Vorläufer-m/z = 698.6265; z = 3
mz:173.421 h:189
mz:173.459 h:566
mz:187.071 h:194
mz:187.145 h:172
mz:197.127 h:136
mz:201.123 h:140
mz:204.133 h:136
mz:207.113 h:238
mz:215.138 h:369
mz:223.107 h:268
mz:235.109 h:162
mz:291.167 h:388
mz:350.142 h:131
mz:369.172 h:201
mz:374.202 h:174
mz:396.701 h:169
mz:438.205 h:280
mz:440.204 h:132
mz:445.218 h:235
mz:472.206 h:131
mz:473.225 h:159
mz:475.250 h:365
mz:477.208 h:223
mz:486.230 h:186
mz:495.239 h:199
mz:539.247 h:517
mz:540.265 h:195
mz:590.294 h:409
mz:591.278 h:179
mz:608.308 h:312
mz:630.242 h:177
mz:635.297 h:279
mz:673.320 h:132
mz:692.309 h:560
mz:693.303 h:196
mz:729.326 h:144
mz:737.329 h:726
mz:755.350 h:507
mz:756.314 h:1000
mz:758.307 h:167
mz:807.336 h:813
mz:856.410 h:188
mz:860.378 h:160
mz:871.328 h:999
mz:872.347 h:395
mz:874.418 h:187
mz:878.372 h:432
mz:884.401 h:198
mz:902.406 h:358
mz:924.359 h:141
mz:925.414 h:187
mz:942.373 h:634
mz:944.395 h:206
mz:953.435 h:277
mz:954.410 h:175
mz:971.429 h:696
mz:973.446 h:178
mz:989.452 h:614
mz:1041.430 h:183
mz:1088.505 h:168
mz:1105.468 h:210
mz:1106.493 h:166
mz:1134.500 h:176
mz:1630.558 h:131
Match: EIVHEM(ox)FSYADGC(cam)TM(ox)SGK [99%]
Formula: C87H132N22O32S3 | Precursor mass error: +1.7 ppm | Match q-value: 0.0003 | Organism: Fusobacterium nucleatum | Neutral mass: 2092.858 Da | Residues the ladder does not order: E1-E5, G17-K18
Peak identities: 204.133: y(2)+ | 291.167: y(3)+ | 438.205: y(4)+ | 539.247: y(5)+ | 350.142: y(6)++ | 756.314: y(7)+ | 871.328: y(8)+ | 942.373: y(9)+ | 608.308: b(5)+ | 755.350: b(6)+ | 902.406: b(7)+ | 989.452: b(8)+ | 475.250: y(5)-CH4SO+ | 692.309: y(7)-CH4SO+ | 807.336: y(8)-CH4SO+ | 878.372: y(9)-CH4SO+ | 924.359: y(9)-H2O+ | 1041.430: y(10)-CH4SO+ | 590.294: b(5)-H2O+ | 737.329: b(6)-H2O+ | 369.172: b(6)-H2O++ | 884.401: b(7)-H2O+ | 971.429: b(8)-H2O+ | 486.230: b(8)-H2O++ | 1088.505: b(9)-CH4SO+ | 1134.500: b(9)-H2O+ | 215.138: a(2)+ | 874.418: a(7)+ | 187.071: int AD | 207.113: int FS-CO | 235.109: int FS

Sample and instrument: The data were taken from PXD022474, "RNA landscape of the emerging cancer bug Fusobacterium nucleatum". The sample is from Fusobacterium nucleatum subsp. nucleatum ATCC 23726. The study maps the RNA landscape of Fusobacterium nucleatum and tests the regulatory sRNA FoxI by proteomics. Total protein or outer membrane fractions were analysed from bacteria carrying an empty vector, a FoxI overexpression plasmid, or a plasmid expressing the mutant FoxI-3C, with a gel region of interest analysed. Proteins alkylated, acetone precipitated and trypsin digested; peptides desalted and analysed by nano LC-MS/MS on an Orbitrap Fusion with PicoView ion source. Sample conditions: strain: ATCC 23726. Digested with trypsin. For these measurements the instrument was Orbitrap Fusion and fragmentation was done by HCD.